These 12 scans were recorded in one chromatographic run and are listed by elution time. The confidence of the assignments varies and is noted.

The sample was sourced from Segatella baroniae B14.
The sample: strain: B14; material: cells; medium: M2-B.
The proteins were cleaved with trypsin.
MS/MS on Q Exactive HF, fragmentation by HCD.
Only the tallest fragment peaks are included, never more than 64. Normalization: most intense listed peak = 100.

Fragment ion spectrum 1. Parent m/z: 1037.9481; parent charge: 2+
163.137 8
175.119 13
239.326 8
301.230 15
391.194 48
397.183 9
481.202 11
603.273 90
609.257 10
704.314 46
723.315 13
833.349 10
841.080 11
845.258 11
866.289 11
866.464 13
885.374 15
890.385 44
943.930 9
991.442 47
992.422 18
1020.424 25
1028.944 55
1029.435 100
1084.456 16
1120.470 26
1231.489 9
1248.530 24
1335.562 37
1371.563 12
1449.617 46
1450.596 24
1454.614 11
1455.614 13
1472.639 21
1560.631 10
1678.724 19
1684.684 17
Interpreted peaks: 175.119 (y1) | 391.194 (y3) | 397.183 (b4) | 481.202 (b5-17) | 603.273 (y5) | 609.257 (b6-17) | 704.314 (y6) | 723.315 (b7-17) | 833.349 (y7) | 890.385 (y8) | 991.442 (y9) | 1028.944 (precursor-18^2) | 1029.435 (precursor-17^2) | 1084.456 (b10) | 1120.470 (y10) | 1231.489 (y11-17) | 1248.530 (y11) | 1335.562 (y12) | 1371.563 (b13) | 1449.617 (y13) | 1454.614 (b14-18) | 1455.614 (b14-17) | 1472.639 (b14) | 1560.631 (y14-17) | 1678.724 (y15) | 1684.684 (b16)
Proposed peptide: KN(-nh3)GNTQNSQETGETPDSER 35% or KNGN(-nh3)TQNSQETGETPDSER 35%
The doubt is over which residue is modified.

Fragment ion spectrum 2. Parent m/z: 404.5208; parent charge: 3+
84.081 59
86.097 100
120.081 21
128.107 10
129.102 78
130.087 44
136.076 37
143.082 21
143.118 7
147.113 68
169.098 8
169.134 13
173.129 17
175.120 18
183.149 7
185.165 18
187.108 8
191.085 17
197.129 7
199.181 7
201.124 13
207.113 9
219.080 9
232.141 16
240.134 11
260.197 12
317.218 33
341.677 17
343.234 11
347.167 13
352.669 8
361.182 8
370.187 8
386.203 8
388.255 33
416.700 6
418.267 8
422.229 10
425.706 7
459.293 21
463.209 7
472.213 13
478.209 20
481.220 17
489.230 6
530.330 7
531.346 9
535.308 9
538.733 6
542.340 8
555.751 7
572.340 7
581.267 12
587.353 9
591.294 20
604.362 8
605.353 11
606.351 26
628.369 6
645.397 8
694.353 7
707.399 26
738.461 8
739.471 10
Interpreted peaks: no assignments
Proposed peptide: no confident match

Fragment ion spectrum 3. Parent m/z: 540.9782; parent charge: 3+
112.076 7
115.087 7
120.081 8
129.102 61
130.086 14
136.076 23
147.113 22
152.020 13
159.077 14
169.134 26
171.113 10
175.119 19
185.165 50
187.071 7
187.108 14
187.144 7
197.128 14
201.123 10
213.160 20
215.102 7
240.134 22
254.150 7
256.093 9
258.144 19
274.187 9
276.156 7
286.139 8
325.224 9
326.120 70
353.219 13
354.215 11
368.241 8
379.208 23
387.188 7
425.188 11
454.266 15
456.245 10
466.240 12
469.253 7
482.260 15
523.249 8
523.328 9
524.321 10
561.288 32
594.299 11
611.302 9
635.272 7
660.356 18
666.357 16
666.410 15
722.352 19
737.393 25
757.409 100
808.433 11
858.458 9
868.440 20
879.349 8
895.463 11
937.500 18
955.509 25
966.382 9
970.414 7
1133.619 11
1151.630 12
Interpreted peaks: 129.102 (y1-18) | 130.086 (y1-17) | 147.113 (y1) | 185.165 (a2) | 213.160 (b2) | 258.144 (y2-18) | 276.156 (y2) | 325.224 (KPV internal) | 353.219 (PVK(fo) internal) | 379.208 (y6^2) | 387.188 (y3-18) | 454.266 (VEKP internal) | 469.253 (y8-18^2) | 482.260 (PVK(fo)E internal) | 561.288 (y4) | 611.302 (PVK(fo)EE internal) | 660.356 (y5) | 757.409 (y6) | 858.458 (y7) | 937.500 (y8-18) | 955.509 (y8) | 1133.619 (y10-18) | 1151.630 (y10)
Proposed peptide: IVEKPVPTPVK(fo)EEK 90%

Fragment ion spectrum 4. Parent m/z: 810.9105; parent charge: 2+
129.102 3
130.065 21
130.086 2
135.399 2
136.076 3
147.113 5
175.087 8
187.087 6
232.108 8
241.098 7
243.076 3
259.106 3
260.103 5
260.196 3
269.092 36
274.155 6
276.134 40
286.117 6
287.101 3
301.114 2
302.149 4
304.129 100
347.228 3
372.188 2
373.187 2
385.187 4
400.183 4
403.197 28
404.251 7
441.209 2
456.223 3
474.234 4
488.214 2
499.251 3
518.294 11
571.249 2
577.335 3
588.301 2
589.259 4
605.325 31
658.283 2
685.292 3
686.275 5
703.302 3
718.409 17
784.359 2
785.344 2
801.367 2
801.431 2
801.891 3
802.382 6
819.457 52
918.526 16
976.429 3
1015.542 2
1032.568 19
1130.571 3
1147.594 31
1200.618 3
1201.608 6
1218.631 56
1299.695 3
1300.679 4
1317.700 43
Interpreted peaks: 129.102 (y1-18) | 130.086 (y1-17) | 147.113 (y1) | 260.196 (y2) | 274.155 (W(ox)V-28 internal) | 276.134 (a2) | 286.117 (b2-18) | 301.114 (ADN internal) | 302.149 (W(ox)V internal) | 304.129 (b2) | 347.228 (y3) | 372.188 (LSNG internal) | 373.187 (W(ox)VA internal) | 385.187 (b3-18) | 400.183 (VADN internal) | 403.197 (b3) | 404.251 (y4) | 456.223 (b4-18) | 474.234 (b4) | 488.214 (W(ox)VAD internal) | 518.294 (y5) | 571.249 (b5-18) | 588.301 (y6-17) | 589.259 (b5) | 605.325 (y6) | 685.292 (b6-18) | 686.275 (b6-17) | 703.302 (b6) | 718.409 (y7) | 784.359 (b7-18) | 785.344 (b7-17) | 819.457 (y8) | 918.526 (y9) | 1015.542 (y10-17) | 1032.568 (y10) | 1130.571 (y11-17) | 1147.594 (y11) | 1200.618 (y12-18) | 1201.608 (y12-17) | 1218.631 (y12) | 1299.695 (y13-18) | 1300.679 (y13-17) | 1317.700 (y13)
Proposed peptide: TW(ox)VADNVTLSNGSIK 75%

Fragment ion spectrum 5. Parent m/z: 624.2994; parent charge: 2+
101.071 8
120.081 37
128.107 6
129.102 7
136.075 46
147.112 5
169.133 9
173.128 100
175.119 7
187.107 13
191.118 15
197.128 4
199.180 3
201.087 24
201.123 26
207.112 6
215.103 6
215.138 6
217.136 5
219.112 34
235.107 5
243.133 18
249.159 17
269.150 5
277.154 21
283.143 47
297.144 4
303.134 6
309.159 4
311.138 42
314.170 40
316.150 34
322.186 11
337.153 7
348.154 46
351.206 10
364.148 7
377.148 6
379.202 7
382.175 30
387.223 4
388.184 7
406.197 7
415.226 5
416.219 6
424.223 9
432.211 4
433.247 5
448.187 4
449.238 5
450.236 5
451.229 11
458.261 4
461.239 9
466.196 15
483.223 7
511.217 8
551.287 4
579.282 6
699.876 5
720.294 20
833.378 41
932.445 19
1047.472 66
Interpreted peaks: 120.081 (imm(F)) | 173.128 (a2) | 175.119 (y1) | 201.123 (b2) | 303.134 (y5-18^2) | 314.170 (VDV internal) | 316.150 (b3) | 322.186 (y2) | 451.229 (y3) | 720.294 (y6) | 833.378 (y7) | 932.445 (y8) | 1047.472 (y9)
Proposed peptide: TVDVLN(-nh3)GDEFR 70%

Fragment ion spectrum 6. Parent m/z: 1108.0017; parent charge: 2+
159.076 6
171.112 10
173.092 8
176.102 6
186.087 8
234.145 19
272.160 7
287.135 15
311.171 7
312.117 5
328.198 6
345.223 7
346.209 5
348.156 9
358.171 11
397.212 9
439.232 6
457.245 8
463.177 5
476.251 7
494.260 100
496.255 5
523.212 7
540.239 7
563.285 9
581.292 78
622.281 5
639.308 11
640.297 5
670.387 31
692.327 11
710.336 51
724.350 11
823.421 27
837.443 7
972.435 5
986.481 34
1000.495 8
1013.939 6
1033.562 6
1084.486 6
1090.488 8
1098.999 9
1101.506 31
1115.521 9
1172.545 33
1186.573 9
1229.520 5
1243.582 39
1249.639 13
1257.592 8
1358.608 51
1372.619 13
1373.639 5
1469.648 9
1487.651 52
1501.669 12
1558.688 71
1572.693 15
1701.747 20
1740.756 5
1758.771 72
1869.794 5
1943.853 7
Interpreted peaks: 159.076 (TG internal) | 171.112 (b2) | 173.092 (AT internal) | 186.087 (GQ internal) | 234.145 (y2) | 272.160 (b3) | 287.135 (TGQ internal) | 311.171 (b4-18) | 348.156 (SPY internal) | 358.171 (ATGQ internal) | 397.212 (y3) | 439.232 (b5-18) | 457.245 (b5) | 476.251 (y4-18) | 494.260 (y4) | 496.255 (b6-18) | 563.285 (y5-18) | 581.292 (y5) | 639.308 (b7-18) | 640.297 (b7-17) | 692.327 (y6-18) | 710.336 (y6) | 823.421 (y7) | 986.481 (y8) | 1013.939 (y19-18^2) | 1084.486 (y9-17) | 1098.999 (precursor-18^2) | 1101.506 (y9) | 1172.545 (y10) | 1229.520 (b13) | 1243.582 (y11) | 1358.608 (y12) | 1469.648 (y13-18) | 1487.651 (y13) | 1558.688 (y14) | 1701.747 (y15) | 1740.756 (y16-18) | 1758.771 (y16) | 1869.794 (y17-17) | 1943.853 (y18)
Proposed peptide: VATGQGE(me)AEDAADYIESPYSK 90%

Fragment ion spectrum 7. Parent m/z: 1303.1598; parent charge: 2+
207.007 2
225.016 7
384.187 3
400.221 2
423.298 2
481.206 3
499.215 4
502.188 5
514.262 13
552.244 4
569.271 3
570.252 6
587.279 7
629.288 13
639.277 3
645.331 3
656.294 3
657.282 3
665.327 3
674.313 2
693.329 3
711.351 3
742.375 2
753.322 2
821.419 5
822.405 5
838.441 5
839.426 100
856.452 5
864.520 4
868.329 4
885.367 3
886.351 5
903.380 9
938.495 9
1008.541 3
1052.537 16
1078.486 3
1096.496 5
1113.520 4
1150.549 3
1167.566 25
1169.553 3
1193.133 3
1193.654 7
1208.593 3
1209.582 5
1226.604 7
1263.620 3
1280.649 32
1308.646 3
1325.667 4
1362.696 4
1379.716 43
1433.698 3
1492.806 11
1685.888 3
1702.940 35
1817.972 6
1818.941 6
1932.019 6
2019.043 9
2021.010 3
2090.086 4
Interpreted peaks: 384.187 (b5-18) | 400.221 (y4) | 423.298 (PLIV internal) | 499.215 (b6-17) | 514.262 (y5) | 569.271 (b7-18) | 570.252 (b7-17) | 587.279 (b7) | 629.288 (y6) | 656.294 (b8-18) | 657.282 (b8-17) | 674.313 (b8) | 742.375 (y7) | 821.419 (y8-18) | 822.405 (y8-17) | 839.426 (y8) | 885.367 (b10-18) | 886.351 (b10-17) | 903.380 (b10) | 938.495 (y9) | 1052.537 (y10) | 1096.496 (b12-17) | 1113.520 (b12) | 1150.549 (y11-17) | 1167.566 (y11) | 1208.593 (b13-18) | 1209.582 (b13-17) | 1226.604 (b13) | 1263.620 (y12-17) | 1280.649 (y12) | 1308.646 (b14-17) | 1325.667 (b14) | 1362.696 (y13-17) | 1379.716 (y13) | 1492.806 (y14) | 1702.940 (y16) | 1817.972 (y17) | 1932.019 (y18) | 2019.043 (y19) | 2090.086 (y20)
Proposed peptide: GGSSLNASNDPLIVIDNVPIDNN(-nh3)GVK 55% or GGSSLNASNDPLIVIDNVPIDN(-nh3)NGVK 15%
The doubt is over which residue is modified.

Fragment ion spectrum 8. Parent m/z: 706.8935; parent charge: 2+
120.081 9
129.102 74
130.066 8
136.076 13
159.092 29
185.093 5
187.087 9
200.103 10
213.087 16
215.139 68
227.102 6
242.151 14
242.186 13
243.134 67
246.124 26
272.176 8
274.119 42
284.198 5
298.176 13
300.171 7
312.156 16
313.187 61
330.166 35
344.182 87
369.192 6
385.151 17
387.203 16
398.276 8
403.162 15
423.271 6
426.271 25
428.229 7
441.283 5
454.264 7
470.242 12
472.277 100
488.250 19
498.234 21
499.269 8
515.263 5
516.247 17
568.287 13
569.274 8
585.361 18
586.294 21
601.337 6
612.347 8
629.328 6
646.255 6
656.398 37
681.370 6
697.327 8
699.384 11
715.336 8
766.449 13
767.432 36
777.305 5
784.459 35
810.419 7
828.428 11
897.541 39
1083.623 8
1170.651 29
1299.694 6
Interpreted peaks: 159.092 (imm(W)) | 185.093 (PS(fo)-28 internal) | 200.103 (QA internal) | 213.087 (PS(fo) internal) | 215.139 (a2) | 242.151 (LQ internal) | 242.186 (IK internal) | 243.134 (b2) | 246.124 (SW-28 internal) | 272.176 (WL-28 internal) | 274.119 (SW internal) | 300.171 (WL internal) | 312.156 (b3-18) | 313.187 (LQA internal) | 330.166 (b3) | 344.182 (y3) | 369.192 (SWL-18 internal) | 385.151 (ESW-18 internal) | 387.203 (SWL internal) | 403.162 (ESW internal) | 426.271 (LQAI internal) | 428.229 (WLQ internal) | 441.283 (QAIK internal) | 454.264 (y4-18) | 472.277 (y4) | 488.250 (a4) | 498.234 (b4-18) | 499.269 (WLQA internal) | 515.263 (SWLQ internal) | 516.247 (b4) | 585.361 (y5) | 601.337 (a5) | 629.328 (b5) | 656.398 (y6) | 766.449 (y7-18) | 767.432 (y7-17) | 784.459 (y7) | 810.419 (b7-18) | 828.428 (b7) | 897.541 (y8) | 1083.623 (y9) | 1170.651 (y10) | 1299.694 (y11)
Proposed peptide: IESWLQAIKPS(fo)L 85%

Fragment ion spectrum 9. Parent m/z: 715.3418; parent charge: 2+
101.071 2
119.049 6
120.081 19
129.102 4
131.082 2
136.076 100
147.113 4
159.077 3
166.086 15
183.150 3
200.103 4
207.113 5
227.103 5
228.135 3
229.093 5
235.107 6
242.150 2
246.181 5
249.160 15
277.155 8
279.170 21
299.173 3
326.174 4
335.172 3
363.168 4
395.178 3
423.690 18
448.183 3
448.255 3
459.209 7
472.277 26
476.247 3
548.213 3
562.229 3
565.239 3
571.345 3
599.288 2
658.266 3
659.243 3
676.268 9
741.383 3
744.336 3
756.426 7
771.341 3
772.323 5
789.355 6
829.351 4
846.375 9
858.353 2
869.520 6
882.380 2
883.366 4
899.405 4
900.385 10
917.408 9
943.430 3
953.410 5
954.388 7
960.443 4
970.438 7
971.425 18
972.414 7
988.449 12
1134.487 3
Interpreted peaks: 101.071 (imm(Q)) | 120.081 (imm(F)) | 136.076 (imm(Y)) | 166.086 (y1) | 200.103 (GAA internal) | 207.113 (AY-28 internal) | 229.093 (b2) | 235.107 (AY internal) | 242.150 (QI internal) | 249.160 (YL-28 internal) | 277.155 (YL internal) | 279.170 (y2) | 299.173 (QIG internal) | 363.168 (GAAY internal) | 448.183 (TW(diox)Q internal) | 548.213 (b4) | 562.229 (NTW(diox)Q internal) | 659.243 (b5-17) | 676.268 (b5) | 771.341 (b6-18) | 772.323 (b6-17) | 789.355 (b6) | 829.351 (b7-17) | 846.375 (b7) | 899.405 (b8-18) | 900.385 (b8-17) | 917.408 (b8) | 970.438 (b9-18) | 971.425 (b9-17) | 988.449 (b9) | 1134.487 (b10-17)
Proposed peptide: NNTW(diox)QIGAAYLF 90%

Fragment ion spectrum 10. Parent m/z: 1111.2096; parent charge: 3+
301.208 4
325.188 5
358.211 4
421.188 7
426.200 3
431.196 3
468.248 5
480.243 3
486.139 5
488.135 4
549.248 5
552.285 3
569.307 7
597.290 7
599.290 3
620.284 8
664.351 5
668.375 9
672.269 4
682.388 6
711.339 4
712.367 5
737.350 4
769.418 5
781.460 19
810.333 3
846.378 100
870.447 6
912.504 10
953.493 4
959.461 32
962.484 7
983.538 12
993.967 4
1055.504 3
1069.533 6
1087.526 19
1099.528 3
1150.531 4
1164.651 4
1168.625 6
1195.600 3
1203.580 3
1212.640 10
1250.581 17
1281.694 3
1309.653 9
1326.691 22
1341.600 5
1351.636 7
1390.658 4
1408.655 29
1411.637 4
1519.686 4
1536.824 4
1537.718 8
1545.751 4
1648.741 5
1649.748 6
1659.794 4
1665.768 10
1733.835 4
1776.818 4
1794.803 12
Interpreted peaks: 325.188 (b3) | 358.211 (PFL internal) | 421.188 (y3) | 426.200 (PEAQ internal) | 468.248 (PIEQ internal) | 480.243 (y8^2) | 549.248 (y4) | 552.285 (b5-17) | 569.307 (b5) | 597.290 (PIEQE internal) | 620.284 (y5) | 668.375 (PNPFLV internal) | 672.269 (PEAQMD internal) | 682.388 (b6) | 781.460 (b7) | 846.378 (y7) | 912.504 (b8) | 959.461 (y8) | 983.538 (b9) | 993.967 (y17-18^2) | 1087.526 (y9) | 1195.600 (b11-17) | 1212.640 (b11) | 1250.581 (y10) | 1309.653 (b12-17) | 1326.691 (b12) | 1351.636 (y11) | 1390.658 (y12-18) | 1408.655 (y12) | 1519.686 (y13-18) | 1536.824 (b14) | 1537.718 (y13) | 1648.741 (y14-17) | 1649.748 (y14-17+i) | 1665.768 (y14) | 1776.818 (y15-18) | 1794.803 (y15)
Proposed peptide: LPNPFLVMATQNPIEQEGTYQLPEAQMDR at M+1 99%

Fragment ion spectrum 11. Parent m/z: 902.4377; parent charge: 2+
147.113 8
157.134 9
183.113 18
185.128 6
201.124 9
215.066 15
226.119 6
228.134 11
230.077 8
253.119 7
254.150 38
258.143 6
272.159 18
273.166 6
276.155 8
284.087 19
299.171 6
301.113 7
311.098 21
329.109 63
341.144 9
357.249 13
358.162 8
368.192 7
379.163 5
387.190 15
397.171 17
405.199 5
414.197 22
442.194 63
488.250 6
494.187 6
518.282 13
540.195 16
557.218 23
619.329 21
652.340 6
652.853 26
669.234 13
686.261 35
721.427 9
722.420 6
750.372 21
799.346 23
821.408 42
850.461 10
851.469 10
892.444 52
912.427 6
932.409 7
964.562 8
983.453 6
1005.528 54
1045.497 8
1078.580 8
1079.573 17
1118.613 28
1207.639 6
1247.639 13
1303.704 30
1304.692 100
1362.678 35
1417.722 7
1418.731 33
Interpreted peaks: 147.113 (y1) | 157.134 (IA-28 internal) | 185.128 (IA internal) | 215.066 (b2) | 228.134 (NI internal) | 230.077 (DN internal) | 258.143 (y2-18) | 276.155 (y2) | 301.113 (a3) | 311.098 (b3-18) | 329.109 (b3) | 358.162 (IDE internal) | 387.190 (y3-18) | 405.199 (y3) | 414.197 (a4) | 442.194 (b4) | 518.282 (y4) | 540.195 (b5-17) | 557.218 (b5) | 619.329 (y5) | 669.234 (b6-17) | 686.261 (b6) | 750.372 (y6) | 799.346 (b7) | 821.408 (y7) | 892.444 (y8) | 912.427 (b8) | 1005.528 (y9) | 1118.613 (y10) | 1362.678 (y12)
Proposed peptide: (fo)-ADNIDEIIAAMTLEEK 85%

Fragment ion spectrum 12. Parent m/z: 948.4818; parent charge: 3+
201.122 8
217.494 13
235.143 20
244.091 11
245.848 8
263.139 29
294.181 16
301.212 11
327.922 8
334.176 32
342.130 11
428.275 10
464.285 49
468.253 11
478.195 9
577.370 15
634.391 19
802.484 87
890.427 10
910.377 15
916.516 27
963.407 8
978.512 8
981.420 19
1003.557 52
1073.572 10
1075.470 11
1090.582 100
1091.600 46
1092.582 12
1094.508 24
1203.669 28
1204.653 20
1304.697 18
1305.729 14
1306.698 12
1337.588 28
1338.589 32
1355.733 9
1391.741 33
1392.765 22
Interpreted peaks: 201.122 (IS internal) | 235.143 (a2) | 244.091 (GAD internal) | 263.139 (b2) | 294.181 (y2) | 334.176 (b3) | 464.285 (y4) | 577.370 (y5) | 634.391 (y6) | 802.484 (y8) | 910.377 (b9) | 916.516 (y9) | 963.407 (b10-18) | 981.420 (b10) | 1003.557 (y10) | 1073.572 (y11-17) | 1090.582 (y11) | 1094.508 (b11) | 1203.669 (y12) | 1337.588 (b14) | 1338.589 (b14+i) | 1391.741 (y14)
Proposed peptide: YVAMGGAMEALGADISTISSNPAGIGLFK at M+2 99%